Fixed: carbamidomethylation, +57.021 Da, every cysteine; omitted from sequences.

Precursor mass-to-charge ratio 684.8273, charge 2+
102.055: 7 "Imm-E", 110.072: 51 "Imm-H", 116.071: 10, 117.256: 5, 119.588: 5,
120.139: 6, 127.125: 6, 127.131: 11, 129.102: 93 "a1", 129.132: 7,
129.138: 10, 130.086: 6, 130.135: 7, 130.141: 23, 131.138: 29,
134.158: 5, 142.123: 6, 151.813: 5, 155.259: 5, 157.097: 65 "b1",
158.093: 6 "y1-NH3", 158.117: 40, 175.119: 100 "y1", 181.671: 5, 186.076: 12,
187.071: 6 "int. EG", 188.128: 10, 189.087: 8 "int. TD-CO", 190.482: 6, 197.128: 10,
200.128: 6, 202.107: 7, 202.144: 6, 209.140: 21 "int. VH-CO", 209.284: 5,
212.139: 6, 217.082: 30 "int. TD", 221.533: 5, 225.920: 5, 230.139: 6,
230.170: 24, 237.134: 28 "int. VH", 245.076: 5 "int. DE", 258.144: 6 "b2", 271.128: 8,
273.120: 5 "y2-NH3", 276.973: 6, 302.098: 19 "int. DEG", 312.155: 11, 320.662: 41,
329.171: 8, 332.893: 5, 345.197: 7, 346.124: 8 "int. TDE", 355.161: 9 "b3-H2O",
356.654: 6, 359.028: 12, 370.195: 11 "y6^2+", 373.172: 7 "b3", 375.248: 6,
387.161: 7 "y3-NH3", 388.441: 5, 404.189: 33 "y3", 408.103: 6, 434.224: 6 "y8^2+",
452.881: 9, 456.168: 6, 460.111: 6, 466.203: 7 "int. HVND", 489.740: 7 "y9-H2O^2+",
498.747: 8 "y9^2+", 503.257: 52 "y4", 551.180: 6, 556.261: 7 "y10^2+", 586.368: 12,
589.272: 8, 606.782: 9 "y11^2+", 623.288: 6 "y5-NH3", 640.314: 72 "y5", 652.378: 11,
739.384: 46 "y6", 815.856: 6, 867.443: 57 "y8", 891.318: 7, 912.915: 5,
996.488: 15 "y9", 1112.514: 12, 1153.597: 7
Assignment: (carb)-LTDEGAVHVNDR
Conf.: very strong, 99%
Molecular formula: C55H89N19O22; Mass error: -2.1 ppm; Explained intensity: 61%; Backbone bonds with an ion: 9 of 11; From protein: Protein transport protein Sec24B (SEC24B, O95487); Neutral mass: 1367.640 Da

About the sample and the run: The sample was sourced from Homo sapiens. Human lung cancer cell line U1810 was transfected with a miR-372-3p mimic (AAGUGC seed motif) or a control siRNA, in biological triplicate. Proteome changes were measured by TMT-10plex labelling with HiRIEF fractionation to find targets of AAGUGC-microRNAs. Sample details: strain: U1810; material: lung cancer cell line cells; time: 32 h after transfection; method: TMT-10plex, HiRIEF, Q Exactive. Digest: trypsin. MS/MS fragmentation: HCD.